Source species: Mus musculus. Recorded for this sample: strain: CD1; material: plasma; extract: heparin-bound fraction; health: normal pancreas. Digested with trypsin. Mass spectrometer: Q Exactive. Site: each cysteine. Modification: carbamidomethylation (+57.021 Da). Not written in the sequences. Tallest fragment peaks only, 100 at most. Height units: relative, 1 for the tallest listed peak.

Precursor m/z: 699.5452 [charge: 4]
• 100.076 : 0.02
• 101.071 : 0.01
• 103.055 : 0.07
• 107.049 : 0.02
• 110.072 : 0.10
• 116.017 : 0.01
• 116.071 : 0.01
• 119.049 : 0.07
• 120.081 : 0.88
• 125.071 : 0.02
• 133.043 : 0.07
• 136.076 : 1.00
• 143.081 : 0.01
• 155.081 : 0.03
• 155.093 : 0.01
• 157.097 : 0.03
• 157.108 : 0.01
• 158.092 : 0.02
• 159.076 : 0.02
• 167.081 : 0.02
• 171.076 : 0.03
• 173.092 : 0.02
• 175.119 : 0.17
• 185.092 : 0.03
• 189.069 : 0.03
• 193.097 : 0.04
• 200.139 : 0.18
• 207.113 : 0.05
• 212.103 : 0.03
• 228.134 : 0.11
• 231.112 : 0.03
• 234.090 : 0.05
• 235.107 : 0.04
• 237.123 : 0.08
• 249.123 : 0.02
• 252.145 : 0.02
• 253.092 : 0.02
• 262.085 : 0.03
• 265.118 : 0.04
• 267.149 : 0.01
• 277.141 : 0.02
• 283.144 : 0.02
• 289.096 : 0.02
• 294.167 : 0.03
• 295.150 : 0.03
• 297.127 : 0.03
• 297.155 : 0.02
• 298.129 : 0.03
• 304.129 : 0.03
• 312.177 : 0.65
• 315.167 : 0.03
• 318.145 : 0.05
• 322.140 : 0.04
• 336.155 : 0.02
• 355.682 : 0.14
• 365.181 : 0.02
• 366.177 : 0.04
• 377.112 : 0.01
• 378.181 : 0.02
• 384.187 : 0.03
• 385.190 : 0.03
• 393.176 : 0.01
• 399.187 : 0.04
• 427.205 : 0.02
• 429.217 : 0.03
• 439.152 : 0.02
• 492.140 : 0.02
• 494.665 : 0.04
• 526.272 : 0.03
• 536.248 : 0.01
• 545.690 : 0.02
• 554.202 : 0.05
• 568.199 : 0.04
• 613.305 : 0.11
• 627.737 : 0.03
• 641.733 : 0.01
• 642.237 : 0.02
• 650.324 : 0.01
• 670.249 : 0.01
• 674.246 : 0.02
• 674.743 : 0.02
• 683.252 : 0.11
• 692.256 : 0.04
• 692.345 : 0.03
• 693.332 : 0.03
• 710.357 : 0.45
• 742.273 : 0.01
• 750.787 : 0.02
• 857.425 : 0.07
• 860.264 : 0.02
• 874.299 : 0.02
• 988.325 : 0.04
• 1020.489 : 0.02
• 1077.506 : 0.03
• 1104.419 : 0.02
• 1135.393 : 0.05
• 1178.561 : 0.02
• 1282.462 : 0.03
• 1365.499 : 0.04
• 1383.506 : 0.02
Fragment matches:
136.076 → imm. Y
120.081 → imm. F
312.177 → y2
710.357 → y6
175.119 → y1
355.682 → y6(2+)
613.305 → y5
683.252 → b11-18(2+)
110.072 → imm. H
237.123 → int(TY-28)
857.425 → y7
133.043 → a1
318.145 → int(TYA-18)
207.113 → int(YA-28)
234.090 → a2
1135.393 → b9
399.187 → int(PSVD)
692.256 → b11(2+)
235.107 → int(YA)
568.199 → b9(2+)
265.118 → int(TY)
988.325 → b8
322.140 → int(TGY)
494.665 → b8(2+)
1365.499 → b11-18
294.167 → y2-18
304.129 → int(TGY-18)
155.081 → int(AT-18)
1282.462 → b10
526.272 → y4
185.092 → int(PS)
262.085 → b2
1077.506 → y9
295.150 → y2-17
231.112 → int(FT-18)
692.345 → y6-18
429.217 → y7(2+)
157.097 → int(PS-28)
693.332 → y6-17
1383.506 → b11
1020.489 → y8
427.205 → y3
253.092 → int(DH)
159.076 → int(TG)
249.123 → int(FT)
336.155 → int(TYA)
167.081 → int(PS-18)
1178.561 → y10
289.096 → int(CQ)
642.237 → b10(2+)+i
492.140 → b4
158.092 → y1-17
173.092 → int(AT)
860.264 → b7
157.108 → y1-18
393.176 → int(YATG)
101.071 → imm. Q
641.733 → b10(2+)
536.248 → int(PSVDH)
377.112 → b3
Best hit: CTDDAHCQFFTYATGYFPSVDHR
Estimated confidence: 99%
Runners-up: none close
Molecular formula: C123H167N33O39S2; Precursor mass error: -0.8 ppm; Share of listed intensity explained: 81%; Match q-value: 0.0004; Protein match: Coagulation factor XI (F11, Q91Y47); Protein's organism: Mus musculus